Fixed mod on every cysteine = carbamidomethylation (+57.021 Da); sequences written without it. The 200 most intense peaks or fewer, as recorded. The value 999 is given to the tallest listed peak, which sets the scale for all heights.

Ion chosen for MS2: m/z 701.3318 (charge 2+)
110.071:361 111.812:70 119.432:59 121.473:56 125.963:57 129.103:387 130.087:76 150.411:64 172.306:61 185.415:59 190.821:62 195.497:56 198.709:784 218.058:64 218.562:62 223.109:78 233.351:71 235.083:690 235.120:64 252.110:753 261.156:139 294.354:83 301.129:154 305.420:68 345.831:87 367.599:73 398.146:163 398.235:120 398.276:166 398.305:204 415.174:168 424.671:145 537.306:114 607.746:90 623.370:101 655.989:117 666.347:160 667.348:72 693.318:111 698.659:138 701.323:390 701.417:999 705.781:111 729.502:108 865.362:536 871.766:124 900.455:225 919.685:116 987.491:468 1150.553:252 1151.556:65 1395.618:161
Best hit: NHYSPHEYLNK
Confidence: high, 99%
Modifications: none
Molecular formula: C63H88N18O19
Mass error: +1.2 ppm
Bonds covered: 6 of 10
Protein match: Alpha-1,4 glucan phosphorylase (glgP, A0A0B7H314)
Assignments: 261.156 -> y2, 537.306 -> y4, 666.347 -> y5, 900.455 -> y7, 987.491 -> y8, 1150.553 -> y9, 252.110 -> b2, 415.174 -> b3, 865.362 -> b7, 129.103 -> y1-H2O, 130.087 -> y1-NH3, 235.083 -> b2-NH3, 398.146 -> b3-NH3, 424.671 -> b7-NH3(2+), 235.120 -> internal PH, 301.129 -> internal HY, 110.071 -> imm(H), 667.348 -> y5 M+1, 1151.556 -> y9 M+1

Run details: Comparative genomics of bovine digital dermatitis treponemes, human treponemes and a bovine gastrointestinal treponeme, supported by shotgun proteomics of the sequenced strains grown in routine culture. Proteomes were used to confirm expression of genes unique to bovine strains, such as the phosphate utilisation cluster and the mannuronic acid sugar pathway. Conditions of this sample: organism: Treponema phagedenis; material: cell pellet. Protease for the digest: trypsin. Instrument used: Q Exactive.